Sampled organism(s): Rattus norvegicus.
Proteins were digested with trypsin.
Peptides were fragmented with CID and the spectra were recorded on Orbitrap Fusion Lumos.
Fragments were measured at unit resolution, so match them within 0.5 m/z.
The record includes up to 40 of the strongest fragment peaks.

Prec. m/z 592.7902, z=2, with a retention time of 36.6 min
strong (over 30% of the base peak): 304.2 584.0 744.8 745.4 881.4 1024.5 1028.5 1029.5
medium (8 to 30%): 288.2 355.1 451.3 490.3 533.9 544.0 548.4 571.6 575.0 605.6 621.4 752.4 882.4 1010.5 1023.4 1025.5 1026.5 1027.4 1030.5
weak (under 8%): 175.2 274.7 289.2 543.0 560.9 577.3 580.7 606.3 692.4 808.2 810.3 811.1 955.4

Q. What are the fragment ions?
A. y_1 175.2, y_2 304.2, b_2 490.3, b_3 621.4, b_4 752.4, b_5 881.4, b_6 1010.5, prec-H2O++ 584.0, b_5 iso1 882.4

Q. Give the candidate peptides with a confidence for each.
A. [+304.2071]-GQMMEER
Estimated confidence: 98%

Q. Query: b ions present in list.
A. b2, b3, b4, b5 and b6.

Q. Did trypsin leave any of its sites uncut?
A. There are none.

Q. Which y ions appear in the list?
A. y1 and y2.

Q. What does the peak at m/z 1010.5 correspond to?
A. You are looking at b_6 at m/z 1010.5, which corresponds to the first 6 residues (GQMMEE), charge 1+.